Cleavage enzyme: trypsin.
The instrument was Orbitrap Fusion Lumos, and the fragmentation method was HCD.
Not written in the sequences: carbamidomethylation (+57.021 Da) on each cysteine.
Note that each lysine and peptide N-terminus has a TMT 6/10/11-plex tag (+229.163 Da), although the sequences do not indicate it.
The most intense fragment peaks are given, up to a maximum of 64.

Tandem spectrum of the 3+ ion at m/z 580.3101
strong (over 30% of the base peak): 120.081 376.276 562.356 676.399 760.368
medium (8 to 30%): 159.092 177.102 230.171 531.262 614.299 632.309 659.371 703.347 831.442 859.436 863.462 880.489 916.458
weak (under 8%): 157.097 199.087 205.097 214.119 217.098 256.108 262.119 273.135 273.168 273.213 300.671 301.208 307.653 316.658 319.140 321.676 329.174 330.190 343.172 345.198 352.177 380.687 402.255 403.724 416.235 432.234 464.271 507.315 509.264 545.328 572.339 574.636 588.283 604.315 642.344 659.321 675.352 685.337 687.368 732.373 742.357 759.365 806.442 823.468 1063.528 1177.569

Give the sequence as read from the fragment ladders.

Taking the precursor at m/z 580.3101 with its charge of 3+, we get a neutral mass of 1737.908 Da.

y ions: C-terminus first, starting mass water plus a proton (19.018):
y1 376.276: +357.258 = K(+229.16)
y2 562.356: +186.080 = W
y3 676.399: +114.043 = N
y4 823.468: +147.069 = F
y5 880.489: +57.021 = G
Step from the final y ion to the whole peptide (MH+): 858.43 = a gap that this step does not resolve

For the b series, read from the N-terminus and start from a proton (1.007):
b1 345.198: +344.191 = D with the terminal +229.16
b2 416.235: +71.037 = A
b3 531.262: +115.027 = D
b4 632.309: +101.047 = T
b5 703.347: +71.038 = A
b6 760.368: +57.021 = G
b7 859.436: +99.068 = V
b8 916.458: +57.022 = G
b9 1063.528: +147.070 = F
b10 1177.569: +114.041 = N
Gap between the last b ion and the whole peptide (MH+, less water): 543.34 = perhaps K(+229.16) + W (order unknown)

The sequence assigned to this spectrum is DADTAGVGFNWK, and its computed mass is 1737.909 Da.

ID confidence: 99%
Assignments:
mz,ion
120.081,immonium F
157.097,internal GV
159.092,immonium W
177.102,internal GF-28
205.097,internal GF
214.119,internal GVG
230.171,whole tag
262.119,internal FN
273.168,y2-17(2+)
319.140,internal GFN
330.190,y3-17(2+)
345.198,b1
376.276,y1
403.724,y4-17(2+)
416.235,b2
432.234,y5-17(2+)
531.262,b3
545.328,y2-17
562.356,y2
574.636,prec-17(3+)
604.315,a4
614.299,b4-18
632.309,b4
659.371,y3-17
675.352,a5
676.399,y3
685.337,b5-18
703.347,b5
732.373,a6
742.357,b6-18
760.368,b6
806.442,y4-17
823.468,y4
831.442,a7
859.436,b7
863.462,y5-17
880.489,y5
916.458,b8
1063.528,b9
1177.569,b10